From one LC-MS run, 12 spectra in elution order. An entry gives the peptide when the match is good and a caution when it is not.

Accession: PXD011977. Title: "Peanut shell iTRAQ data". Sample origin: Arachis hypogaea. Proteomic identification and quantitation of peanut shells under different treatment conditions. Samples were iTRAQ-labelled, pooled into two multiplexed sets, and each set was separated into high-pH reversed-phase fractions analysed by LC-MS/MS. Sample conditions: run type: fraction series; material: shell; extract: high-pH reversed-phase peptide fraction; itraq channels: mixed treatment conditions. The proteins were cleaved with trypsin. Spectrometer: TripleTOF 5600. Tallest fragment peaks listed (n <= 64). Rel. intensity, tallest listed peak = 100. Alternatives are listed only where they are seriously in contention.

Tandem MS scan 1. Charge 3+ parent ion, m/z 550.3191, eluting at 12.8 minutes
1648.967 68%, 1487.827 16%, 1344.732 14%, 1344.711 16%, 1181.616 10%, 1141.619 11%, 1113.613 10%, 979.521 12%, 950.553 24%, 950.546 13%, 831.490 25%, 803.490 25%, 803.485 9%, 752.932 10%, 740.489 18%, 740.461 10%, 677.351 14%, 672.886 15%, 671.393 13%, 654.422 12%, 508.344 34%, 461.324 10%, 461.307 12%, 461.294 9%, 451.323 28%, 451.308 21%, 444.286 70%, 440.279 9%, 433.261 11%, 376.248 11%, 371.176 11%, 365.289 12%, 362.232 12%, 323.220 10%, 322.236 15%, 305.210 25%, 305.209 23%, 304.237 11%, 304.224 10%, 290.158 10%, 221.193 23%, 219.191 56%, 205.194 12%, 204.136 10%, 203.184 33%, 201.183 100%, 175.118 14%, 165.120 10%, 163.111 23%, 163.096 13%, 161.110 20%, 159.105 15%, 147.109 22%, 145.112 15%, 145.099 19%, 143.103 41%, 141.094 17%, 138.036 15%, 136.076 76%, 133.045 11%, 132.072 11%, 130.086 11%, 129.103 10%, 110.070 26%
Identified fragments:
mz,ion
451.323,y1 +K[iTRAQ8plex]
508.344,y2 +G
671.393,y3 +Y
461.307,b1 +[iTRAQ8plex]-R
831.490,b4 +PLC[Carbamidomethyl]
1141.619,b6 +FY
654.422,b3-NH3
1181.616,b7-NH3
803.490,a4
1648.967,prec
133.045,imm. C(cam)
136.076,imm. Y
Putative peptide: [iTRAQ8plex]-RPLC[Carbamidomethyl]FYGK[iTRAQ8plex]
Confidence: 0.70
Next best: none

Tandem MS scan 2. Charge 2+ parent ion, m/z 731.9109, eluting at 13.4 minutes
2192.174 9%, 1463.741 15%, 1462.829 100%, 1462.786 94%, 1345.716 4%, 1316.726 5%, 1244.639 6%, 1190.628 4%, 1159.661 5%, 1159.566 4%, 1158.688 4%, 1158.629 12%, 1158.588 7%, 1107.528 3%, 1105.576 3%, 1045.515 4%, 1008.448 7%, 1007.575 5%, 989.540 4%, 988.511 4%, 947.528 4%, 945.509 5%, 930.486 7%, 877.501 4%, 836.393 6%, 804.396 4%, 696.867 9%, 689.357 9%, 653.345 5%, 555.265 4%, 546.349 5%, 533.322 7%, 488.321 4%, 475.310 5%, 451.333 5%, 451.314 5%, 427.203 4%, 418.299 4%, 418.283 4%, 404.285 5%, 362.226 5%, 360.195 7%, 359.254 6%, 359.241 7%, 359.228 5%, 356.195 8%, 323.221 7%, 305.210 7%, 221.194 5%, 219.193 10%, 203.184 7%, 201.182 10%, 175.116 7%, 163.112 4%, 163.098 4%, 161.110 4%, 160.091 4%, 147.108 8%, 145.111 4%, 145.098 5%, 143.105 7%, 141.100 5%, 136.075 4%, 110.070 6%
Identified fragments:
mz,ion
175.116,y1 +R
359.241,y3 +AI
689.357,y6 +NSE
804.396,y7 +N[Deamidated]
988.511,y9 +AI
475.310,b2 +[iTRAQ8plex]-GL
546.349,b3 +A
1158.588,b9-NH3
Putative peptide: [iTRAQ8plex]-GLAIN[Deamidated]NSEAIR
Confidence: 0.55
Next best: none

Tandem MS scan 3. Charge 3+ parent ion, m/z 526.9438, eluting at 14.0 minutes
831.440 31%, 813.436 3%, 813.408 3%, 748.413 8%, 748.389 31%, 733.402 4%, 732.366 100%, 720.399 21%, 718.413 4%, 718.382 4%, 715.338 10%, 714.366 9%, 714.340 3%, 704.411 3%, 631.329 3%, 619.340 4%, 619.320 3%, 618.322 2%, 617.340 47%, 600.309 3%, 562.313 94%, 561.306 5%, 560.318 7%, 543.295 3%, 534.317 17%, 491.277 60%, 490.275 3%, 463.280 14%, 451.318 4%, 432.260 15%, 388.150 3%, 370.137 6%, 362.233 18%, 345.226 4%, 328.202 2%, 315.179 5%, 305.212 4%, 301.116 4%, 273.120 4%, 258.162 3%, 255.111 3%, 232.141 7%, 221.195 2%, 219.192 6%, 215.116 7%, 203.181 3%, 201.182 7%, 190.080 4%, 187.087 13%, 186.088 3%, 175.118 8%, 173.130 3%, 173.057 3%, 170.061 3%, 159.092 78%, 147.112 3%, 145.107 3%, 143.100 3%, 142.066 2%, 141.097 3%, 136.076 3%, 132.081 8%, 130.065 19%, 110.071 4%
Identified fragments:
mz,ion
175.118,y1 +R
232.141,y2 +G
345.226,y3 +I
432.260,y4 +S
560.318,y5 +Q
617.340,y6 +G
732.366,y7 +N[Deamidated]
831.440,y8 +V
362.233,b1 +[iTRAQ8plex]-G
491.277,b2 +E
562.313,b3 +A
748.389,b4 +W
215.116,y2-NH3
328.202,y3-NH3
543.295,y5-NH3
600.309,y6-NH3
714.366,y7-H2O
715.338,y7-NH3
813.408,y8-H2O
463.280,a2
534.317,a3
720.399,a4
173.057,int(N[Deamidated]G)
186.088,int(GQ)
255.111,int(GQS-H2O)
273.120,int(GQS)
301.116,int(N[Deamidated]GQ)
388.150,int(N[Deamidated]GQS)
159.092,imm. W
305.212,whole tag
Putative peptide: [iTRAQ8plex]-GEAWVN[Deamidated]GQSIGR
Confidence: 0.90
Next best: none
Theoretical neutral mass: 1577.8105 Da

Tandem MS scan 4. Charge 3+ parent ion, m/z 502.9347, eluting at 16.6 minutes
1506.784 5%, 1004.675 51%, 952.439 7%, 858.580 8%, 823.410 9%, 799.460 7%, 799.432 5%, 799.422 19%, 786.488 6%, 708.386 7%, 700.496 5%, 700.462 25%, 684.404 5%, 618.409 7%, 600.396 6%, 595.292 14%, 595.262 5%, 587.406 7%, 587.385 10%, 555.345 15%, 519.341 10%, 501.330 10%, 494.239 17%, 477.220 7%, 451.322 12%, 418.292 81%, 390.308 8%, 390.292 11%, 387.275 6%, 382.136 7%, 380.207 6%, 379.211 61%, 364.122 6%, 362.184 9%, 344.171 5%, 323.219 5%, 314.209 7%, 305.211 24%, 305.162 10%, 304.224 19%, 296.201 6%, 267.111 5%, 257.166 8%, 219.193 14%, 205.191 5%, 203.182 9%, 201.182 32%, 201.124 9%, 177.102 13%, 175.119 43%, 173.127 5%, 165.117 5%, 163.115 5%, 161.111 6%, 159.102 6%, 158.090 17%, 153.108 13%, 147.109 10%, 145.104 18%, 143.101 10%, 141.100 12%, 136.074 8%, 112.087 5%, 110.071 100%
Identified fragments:
mz,ion
175.119,y1 +R
379.211,y3 +GF
494.239,y4 +N[Deamidated]
595.292,y5 +T
823.410,y7 +DL
952.439,y8 +E
418.292,b1 +[iTRAQ8plex]-L
555.345,b2 +H
684.404,b3 +E
799.422,b4 +D
158.090,y1-NH3
305.162,y2-NH3
362.184,y3-NH3
390.308,a1
1506.784,prec
267.111,int(HE)
382.136,int(HED)
110.071,imm. H
112.087,imm. R-NH3
Putative peptide: [iTRAQ8plex]-LHEDLTN[Deamidated]GFR
Confidence: 0.99
Next best: none
Theoretical neutral mass: 1505.7781 Da

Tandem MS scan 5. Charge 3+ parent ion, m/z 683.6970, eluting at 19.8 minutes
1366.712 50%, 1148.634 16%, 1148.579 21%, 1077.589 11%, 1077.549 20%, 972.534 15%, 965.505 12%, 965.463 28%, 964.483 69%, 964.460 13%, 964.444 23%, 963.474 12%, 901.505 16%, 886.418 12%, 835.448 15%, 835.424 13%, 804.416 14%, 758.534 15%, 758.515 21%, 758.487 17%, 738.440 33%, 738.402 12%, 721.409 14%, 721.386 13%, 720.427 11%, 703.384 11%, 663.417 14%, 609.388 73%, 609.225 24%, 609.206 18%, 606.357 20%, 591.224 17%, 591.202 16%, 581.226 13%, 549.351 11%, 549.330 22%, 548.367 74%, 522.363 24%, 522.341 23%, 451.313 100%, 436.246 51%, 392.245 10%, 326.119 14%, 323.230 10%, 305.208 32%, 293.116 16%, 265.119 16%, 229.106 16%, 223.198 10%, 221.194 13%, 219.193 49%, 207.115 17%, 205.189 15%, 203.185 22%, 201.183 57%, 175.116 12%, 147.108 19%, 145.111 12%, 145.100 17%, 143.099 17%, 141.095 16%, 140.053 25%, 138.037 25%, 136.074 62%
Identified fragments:
mz,ion
451.313,y1 +K[iTRAQ8plex]
522.363,y2 +A
609.388,y3 +S
738.440,y4 +E
901.505,y5 +Y
972.534,y6 +A
436.246,b1 +[iTRAQ8plex]-M
549.330,b2 +L
606.357,b3 +G
721.386,b4 +N[Deamidated]
835.424,b5 +N
964.460,b6 +E
1077.549,b7 +I
1148.579,b8 +A
720.427,y4-H2O
721.409,y4-NH3
703.384,b4-H2O
136.074,imm. Y
Putative peptide: [iTRAQ8plex]-MLGN[Deamidated]NEIAYESAK[iTRAQ8plex]
Confidence: 0.95
Next best: none
Theoretical neutral mass: 2048.0710 Da

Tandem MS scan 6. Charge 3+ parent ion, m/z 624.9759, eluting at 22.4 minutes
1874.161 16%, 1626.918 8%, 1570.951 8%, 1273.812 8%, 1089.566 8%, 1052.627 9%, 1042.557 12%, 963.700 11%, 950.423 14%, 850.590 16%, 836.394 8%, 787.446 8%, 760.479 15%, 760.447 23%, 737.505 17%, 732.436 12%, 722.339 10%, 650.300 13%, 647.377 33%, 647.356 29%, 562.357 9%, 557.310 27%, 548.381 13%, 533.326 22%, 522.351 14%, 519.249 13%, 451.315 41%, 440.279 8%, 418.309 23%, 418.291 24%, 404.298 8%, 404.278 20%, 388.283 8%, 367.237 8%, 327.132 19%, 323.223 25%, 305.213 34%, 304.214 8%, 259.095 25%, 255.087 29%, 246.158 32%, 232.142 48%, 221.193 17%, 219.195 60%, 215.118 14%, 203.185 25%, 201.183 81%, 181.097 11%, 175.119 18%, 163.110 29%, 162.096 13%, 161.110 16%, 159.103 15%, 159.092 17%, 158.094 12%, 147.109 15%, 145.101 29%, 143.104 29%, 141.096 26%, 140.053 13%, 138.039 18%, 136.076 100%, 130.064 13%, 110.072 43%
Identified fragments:
mz,ion
175.119,y1 +R
246.158,y2 +A
181.097,y3^2 +D
519.249,y5 +AS
650.300,y6 +M
418.291,b1 +[iTRAQ8plex]-L
533.326,b2 +N[Deamidated]
647.377,b3 +N
760.447,b4 +L
158.094,y1-NH3
136.076,imm. Y
305.213,whole tag
Putative peptide: [iTRAQ8plex]-LN[Deamidated]NLYNDAMASDAR
Confidence: 0.95
Next best: none
Theoretical neutral mass: 1871.8990 Da

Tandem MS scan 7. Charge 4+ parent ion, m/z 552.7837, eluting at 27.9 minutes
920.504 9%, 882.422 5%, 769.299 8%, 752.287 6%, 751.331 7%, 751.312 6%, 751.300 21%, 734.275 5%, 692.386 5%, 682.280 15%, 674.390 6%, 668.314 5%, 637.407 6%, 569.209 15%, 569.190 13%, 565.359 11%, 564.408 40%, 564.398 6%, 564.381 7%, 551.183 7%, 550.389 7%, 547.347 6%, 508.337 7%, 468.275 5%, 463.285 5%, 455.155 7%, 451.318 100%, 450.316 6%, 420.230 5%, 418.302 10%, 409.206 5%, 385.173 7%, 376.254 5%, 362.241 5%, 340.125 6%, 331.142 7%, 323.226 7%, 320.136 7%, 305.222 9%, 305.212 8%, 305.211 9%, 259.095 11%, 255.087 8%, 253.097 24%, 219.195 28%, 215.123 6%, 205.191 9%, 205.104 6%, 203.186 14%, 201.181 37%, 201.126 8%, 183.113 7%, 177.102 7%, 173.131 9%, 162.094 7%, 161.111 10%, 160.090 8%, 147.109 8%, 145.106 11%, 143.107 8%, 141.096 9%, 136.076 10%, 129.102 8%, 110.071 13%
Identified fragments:
mz,ion
451.318,y1 +K[iTRAQ8plex]
564.398,y2 +I
253.097,b2 +DH
340.125,b3 +S
455.155,b4 +D
569.190,b5 +N
682.280,b6 +L
769.299,b7 +S
551.183,b5-H2O
751.300,b7-H2O
752.287,b7-NH3
110.071,imm. H
305.212,whole tag
Putative peptide: DHSDNLSLAGDGFDTVIK[iTRAQ8plex]
Confidence: 0.90
Next best: none
Theoretical neutral mass: 2207.1013 Da

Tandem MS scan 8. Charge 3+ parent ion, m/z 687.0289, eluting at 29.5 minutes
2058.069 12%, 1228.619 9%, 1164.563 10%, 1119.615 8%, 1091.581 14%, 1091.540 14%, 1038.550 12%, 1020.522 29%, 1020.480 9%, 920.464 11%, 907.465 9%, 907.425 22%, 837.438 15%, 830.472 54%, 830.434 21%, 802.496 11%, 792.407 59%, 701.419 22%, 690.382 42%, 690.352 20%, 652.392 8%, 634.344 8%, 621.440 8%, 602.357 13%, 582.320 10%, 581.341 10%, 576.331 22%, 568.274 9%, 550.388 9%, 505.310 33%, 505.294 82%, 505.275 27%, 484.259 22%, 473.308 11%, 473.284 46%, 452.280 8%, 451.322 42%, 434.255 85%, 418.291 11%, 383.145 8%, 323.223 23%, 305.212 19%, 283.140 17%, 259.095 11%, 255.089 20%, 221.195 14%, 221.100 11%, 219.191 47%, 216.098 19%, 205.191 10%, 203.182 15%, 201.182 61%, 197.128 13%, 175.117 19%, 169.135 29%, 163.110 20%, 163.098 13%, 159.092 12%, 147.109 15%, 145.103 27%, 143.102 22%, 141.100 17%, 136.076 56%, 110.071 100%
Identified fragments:
mz,ion
175.117,y1 +R
473.284,y4 +QGL
792.407,y7 +GFD
907.425,y8 +D
1020.522,y9 +L
1091.540,y10 +A
1228.619,y11 +H
434.255,b1 +[iTRAQ8plex]-E
505.294,b2 +A
701.419,b4 +PV
830.472,b5 +E
484.259,b6^2 +H
1038.550,b7 +A
576.331,b8^2 +L
2058.069,prec
169.135,int(PV-CO)
197.128,int(PV)
110.071,imm. H
305.212,whole tag
Putative peptide: [iTRAQ8plex]-EAPVEHALDGFDQGLR via the M+1 peak
Confidence: 0.99
Next best: none
Theoretical neutral mass: 2057.0485 Da

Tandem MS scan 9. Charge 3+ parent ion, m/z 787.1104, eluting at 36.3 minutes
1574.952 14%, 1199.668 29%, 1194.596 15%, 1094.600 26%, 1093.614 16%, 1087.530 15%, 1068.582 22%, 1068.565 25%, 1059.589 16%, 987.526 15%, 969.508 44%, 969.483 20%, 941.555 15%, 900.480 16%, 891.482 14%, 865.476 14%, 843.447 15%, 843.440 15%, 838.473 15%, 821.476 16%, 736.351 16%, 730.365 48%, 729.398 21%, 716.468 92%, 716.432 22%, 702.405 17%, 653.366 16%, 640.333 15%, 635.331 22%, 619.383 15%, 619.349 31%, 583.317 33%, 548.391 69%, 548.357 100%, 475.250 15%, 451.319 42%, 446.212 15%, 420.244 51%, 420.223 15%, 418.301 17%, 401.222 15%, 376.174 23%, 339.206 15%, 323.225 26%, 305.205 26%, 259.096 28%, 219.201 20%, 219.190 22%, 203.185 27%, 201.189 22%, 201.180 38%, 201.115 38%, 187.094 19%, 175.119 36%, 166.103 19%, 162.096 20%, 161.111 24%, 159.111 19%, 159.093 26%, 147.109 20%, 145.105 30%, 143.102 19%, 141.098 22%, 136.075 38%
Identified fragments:
mz,ion
451.319,y1 +K[iTRAQ8plex]
716.468,y4 +PAP
420.244,b1 +[iTRAQ8plex]-N[Deamidated]
730.365,b3 +YF
843.447,b4 +I
900.480,b5 +G
987.526,b6 +S
1199.668,b8 +VL
941.555,y7-H2O
969.508,b6-H2O
1068.565,b7-H2O
136.075,imm. Y
Putative peptide: [iTRAQ8plex]-N[Deamidated]YFIGSVLSGGGSVPAPK[iTRAQ8plex]
Confidence: 0.90
Next best: none
Theoretical neutral mass: 2358.3045 Da

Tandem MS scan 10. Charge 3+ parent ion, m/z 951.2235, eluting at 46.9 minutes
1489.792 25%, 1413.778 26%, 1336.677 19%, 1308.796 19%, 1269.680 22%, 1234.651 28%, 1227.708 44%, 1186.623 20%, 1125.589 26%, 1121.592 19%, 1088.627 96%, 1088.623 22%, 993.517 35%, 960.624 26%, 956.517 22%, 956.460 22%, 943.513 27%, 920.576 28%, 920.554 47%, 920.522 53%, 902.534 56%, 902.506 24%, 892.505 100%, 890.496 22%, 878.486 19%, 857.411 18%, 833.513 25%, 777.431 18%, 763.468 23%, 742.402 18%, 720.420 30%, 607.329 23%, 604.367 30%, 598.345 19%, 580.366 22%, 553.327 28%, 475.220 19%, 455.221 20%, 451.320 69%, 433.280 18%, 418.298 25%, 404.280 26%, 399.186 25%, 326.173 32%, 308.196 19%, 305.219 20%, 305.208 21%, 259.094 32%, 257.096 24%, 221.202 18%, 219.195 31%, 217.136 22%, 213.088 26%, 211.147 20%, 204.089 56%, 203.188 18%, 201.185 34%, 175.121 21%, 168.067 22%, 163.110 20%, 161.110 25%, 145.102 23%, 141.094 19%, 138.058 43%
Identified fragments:
mz,ion
451.320,y1 +K[iTRAQ8plex]
580.366,y2 +E
892.505,y5 +PTN
1088.627,y7 +PV
1413.778,y10 +PDL
607.329,b3 +[iTRAQ8plex]-QSS
720.420,b4 +L
833.513,b5 +L
920.522,b6 +S
1227.708,b9 +PPL
777.431,y4-H2O
902.534,b6-H2O
308.196,int(PPL)
326.173,int(LPD)
Putative peptide: [iTRAQ8plex]-QSSLLSPPLPLPDLPVPTNEK[iTRAQ8plex] via the M+1 peak
Confidence: 0.99
Next best: none
Theoretical neutral mass: 2849.6364 Da

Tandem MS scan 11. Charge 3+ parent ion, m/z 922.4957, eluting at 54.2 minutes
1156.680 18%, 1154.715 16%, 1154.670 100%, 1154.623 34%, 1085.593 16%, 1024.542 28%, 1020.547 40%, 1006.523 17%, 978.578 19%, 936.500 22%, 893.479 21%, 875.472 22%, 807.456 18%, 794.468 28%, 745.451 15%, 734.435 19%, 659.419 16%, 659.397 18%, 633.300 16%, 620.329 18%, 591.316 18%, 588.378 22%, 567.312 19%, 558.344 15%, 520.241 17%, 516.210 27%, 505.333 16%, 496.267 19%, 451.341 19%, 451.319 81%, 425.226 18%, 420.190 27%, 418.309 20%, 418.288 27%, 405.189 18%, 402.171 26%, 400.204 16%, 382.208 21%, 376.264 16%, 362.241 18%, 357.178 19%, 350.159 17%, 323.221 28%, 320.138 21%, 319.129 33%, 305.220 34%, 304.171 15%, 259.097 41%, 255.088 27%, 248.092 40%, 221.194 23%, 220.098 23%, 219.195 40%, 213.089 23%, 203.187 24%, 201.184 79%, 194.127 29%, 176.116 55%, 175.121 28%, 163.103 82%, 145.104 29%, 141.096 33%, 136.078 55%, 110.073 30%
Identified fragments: none made
Putative peptide: no peptide assigned

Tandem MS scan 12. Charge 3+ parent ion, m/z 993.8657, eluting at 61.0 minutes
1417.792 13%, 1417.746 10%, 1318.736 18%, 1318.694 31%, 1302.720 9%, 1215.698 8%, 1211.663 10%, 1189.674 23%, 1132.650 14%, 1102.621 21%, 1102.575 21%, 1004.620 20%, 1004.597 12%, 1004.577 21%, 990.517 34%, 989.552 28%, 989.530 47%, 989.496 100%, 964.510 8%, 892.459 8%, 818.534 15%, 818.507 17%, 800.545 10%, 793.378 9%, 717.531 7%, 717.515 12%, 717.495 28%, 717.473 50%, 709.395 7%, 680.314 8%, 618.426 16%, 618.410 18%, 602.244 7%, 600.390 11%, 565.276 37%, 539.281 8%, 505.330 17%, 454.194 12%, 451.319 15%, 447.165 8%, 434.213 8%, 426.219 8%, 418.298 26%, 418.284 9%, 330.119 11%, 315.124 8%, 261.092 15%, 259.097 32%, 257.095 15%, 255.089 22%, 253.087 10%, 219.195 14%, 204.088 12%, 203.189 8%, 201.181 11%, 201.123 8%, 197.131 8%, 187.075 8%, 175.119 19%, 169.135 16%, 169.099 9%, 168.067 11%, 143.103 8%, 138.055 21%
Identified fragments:
mz,ion
175.119,y1 +R
565.276,y4 +NFE
793.378,y6 +LD
892.459,y7 +V
989.496,y8 +P
1102.575,y9 +L
1302.720,y11 +SL
418.298,b1 +[iTRAQ8plex]-L
505.330,b2 +S
618.410,b3 +L
717.473,b4 +V
818.534,b5 +T
1004.597,b7 +N[Deamidated]A
1132.650,b8 +Q
1189.674,b9 +G
1318.736,b10 +E
1417.792,b11 +V
539.281,int(PVLDN)
Putative peptide: [iTRAQ8plex]-LSLVTN[Deamidated]AQGEVMESLLPVLDNFER
Confidence: 0.95
Next best: none
Theoretical neutral mass: 2978.5577 Da